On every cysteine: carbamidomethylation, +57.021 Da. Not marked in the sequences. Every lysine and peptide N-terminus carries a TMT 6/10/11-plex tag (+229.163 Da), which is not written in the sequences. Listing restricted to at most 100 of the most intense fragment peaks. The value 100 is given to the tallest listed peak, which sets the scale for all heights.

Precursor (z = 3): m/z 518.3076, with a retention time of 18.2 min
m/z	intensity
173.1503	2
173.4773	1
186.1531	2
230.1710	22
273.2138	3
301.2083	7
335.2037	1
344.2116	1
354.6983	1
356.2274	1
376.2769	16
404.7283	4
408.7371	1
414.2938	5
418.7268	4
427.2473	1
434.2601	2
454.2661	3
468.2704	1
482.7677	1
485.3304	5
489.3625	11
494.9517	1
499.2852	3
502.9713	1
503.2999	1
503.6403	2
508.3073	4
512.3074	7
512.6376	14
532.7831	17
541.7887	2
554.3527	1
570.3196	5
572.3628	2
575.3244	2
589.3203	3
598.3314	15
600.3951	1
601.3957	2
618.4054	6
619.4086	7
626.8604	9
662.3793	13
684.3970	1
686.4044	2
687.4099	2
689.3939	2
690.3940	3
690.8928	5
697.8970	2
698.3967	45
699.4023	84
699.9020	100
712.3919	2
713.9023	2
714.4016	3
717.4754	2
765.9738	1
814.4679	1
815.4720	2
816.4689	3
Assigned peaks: 376.2769 (y1 +K) | 489.3625 (y2 +I) | 434.2601 (y5^2 +QVE[+21.9819]) | 570.3196 (y8^2 +ASN) | 626.8604 (y9^2 +I) | 301.2083 (b1 +A) | 414.2938 (b2 +I) | 485.3304 (b3 +A) | 572.3628 (b4 +S) | 686.4044 (b5 +N) | 814.4679 (b6 +Q) | 482.7677 (y6-NH3^2) | 554.3527 (b4-H2O) | 273.2138 (a1) | 512.3074 (precursor-H2O^3) | 512.6376 (precursor-NH3^3) | 230.1710 (whole tag)
Peptide call: AIASNQVEIK and a sodium ion in place of a proton (+21.982 Da), position not fixed by the fragments
Confidence: 0.90

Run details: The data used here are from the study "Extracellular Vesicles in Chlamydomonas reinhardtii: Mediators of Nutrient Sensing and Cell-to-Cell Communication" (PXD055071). Sample origin: Chlamydomonas reinhardtii. Recorded for this sample: material: extracellular vesicles from culture medium. For digestion, trypsin was used. MS/MS on Orbitrap Fusion, fragmentation by HCD.